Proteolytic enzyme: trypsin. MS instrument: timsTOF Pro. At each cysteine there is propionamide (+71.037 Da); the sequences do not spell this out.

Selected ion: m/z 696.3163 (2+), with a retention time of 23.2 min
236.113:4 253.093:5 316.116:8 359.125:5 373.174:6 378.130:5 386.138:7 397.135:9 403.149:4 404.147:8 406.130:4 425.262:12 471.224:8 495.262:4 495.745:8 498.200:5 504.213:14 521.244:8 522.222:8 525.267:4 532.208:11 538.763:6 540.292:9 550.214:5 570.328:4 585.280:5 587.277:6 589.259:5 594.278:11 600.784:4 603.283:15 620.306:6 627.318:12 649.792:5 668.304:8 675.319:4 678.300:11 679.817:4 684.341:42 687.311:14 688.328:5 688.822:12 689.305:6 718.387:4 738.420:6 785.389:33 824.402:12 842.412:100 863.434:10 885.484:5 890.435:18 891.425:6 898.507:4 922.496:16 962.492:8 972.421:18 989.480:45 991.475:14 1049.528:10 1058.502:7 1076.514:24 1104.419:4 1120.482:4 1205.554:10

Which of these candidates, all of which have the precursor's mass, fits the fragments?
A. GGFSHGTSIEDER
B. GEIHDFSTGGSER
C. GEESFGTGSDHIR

C, sequence GEESFGTGSDHIR.

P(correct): 99%
Peak identities: int. DH at 253.093; b3 at 316.116; b4 at 403.149; y3 at 425.262; a5 at 522.222; b5-H2O at 532.208; y10++ at 538.763; y4 at 540.292; b5 at 550.214; y11-H2O++ at 594.278; y11++ at 603.283; y5 at 627.318; y6 at 684.341; precursor-H2O++ at 687.311; y7 at 785.389; y8-H2O at 824.402; y8 at 842.412; y9 at 989.480; y10-H2O at 1058.502; y10 at 1076.514; b11 at 1104.419; y11 at 1205.554